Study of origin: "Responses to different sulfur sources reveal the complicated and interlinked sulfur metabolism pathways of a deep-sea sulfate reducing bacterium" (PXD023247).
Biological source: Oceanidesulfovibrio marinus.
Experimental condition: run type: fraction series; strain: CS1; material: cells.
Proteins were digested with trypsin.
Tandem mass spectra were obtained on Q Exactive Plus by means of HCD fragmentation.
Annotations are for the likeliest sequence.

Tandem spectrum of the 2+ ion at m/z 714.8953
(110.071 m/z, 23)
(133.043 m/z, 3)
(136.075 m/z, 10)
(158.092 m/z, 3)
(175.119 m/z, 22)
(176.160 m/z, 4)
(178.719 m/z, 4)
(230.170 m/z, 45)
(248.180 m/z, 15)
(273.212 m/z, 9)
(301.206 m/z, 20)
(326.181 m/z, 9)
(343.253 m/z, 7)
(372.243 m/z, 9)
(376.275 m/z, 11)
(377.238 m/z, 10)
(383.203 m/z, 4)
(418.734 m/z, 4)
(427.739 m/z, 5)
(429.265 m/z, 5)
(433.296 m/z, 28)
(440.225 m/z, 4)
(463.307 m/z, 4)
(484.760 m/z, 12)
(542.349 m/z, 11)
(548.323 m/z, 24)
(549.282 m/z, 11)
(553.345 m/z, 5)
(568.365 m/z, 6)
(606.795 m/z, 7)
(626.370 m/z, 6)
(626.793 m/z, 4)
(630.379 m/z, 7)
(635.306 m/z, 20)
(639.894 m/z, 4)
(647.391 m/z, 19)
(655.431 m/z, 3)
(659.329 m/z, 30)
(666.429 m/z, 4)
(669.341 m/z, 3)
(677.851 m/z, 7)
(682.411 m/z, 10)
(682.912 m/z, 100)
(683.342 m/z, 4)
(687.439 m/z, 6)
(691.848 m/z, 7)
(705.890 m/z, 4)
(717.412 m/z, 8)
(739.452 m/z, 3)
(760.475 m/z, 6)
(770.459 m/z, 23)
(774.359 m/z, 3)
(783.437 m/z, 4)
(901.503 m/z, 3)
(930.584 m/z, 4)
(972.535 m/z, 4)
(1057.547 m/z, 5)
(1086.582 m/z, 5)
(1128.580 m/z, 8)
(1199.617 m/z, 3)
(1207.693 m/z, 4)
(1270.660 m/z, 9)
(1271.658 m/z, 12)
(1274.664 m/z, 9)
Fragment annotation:
- y1+ +R, 175.119
- y7+, 659.329
- y8+ +D, 774.359
- y11+ +GLL, 1057.547
- y12+ +A, 1128.580
- b1+ +(tmt)-A, 301.206
- b2+ +A, 372.243
- b3+ +G, 429.265
- b4+ +L, 542.349
- b5+ +L, 655.431
- b6+ +D, 770.459
- b7+ +M, 901.503
- b8+ +A, 972.535
- b10+ +GG, 1086.582
- y1-NH3+, 158.092
- y3-NH3+, 326.181
- y4-NH3+, 383.203
- y5-NH3+, 440.225
- a1+, 273.212
- precursor-H2O++, 705.890
- whole tag, 230.170
Best hit: (tmt)-AAGLLDMAGGPAR
Certainty: high
Modifications: a TMT 6/10/11-plex tag on the N-terminus | Precursor mass error: +0.2 ppm | Share of listed intensity explained: 33% | Cleavages seen: 10 of 12 | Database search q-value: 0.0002 | Stretches of unproven order: P11-A12